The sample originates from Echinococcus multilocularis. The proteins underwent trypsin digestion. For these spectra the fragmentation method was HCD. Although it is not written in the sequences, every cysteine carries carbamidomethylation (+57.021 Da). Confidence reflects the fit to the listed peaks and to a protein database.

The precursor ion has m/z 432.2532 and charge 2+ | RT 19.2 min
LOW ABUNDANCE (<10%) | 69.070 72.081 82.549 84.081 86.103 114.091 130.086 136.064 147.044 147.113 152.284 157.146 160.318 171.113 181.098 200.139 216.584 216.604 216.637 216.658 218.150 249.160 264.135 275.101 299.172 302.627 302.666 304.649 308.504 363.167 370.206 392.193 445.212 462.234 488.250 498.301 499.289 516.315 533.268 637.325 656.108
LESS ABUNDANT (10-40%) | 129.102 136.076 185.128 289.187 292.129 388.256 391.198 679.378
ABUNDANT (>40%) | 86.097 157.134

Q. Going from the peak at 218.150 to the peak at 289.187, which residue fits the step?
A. The separation is 71.037, consistent with alanine (A) at residue mass 71.037.

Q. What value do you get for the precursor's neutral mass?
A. A neutral mass of 862.492 Da follows from (m/z − 1.00728) × 2.

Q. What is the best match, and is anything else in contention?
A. AIYQVAAK, probability 99%

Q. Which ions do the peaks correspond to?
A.
72.081,immonium V
84.081,immonium K-NH3
86.097,immonium L/I
129.102,y1-H2O
130.086,y1-NH3
136.076,immonium Y
147.113,y1
157.134,a2
171.113,internal VA
185.128,b2
200.139,y2-H2O
218.150,y2
264.135,internal YQ-CO
289.187,y3
292.129,internal YQ
299.172,internal QVA
370.206,internal QVAA
388.256,y4
391.198,internal YQV
462.234,internal YQVA
499.289,y5-NH3
516.315,y5
679.378,y6

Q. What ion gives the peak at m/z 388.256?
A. m/z 388.256 = y4; the last 4 residues (VAAK), charge 1+.

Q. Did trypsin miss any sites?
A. Missed cleavages: none.

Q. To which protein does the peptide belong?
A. Malate dehydrogenase, cytoplasmic (EmuJ_000417100, A0A068Y451), residues 163 to 170.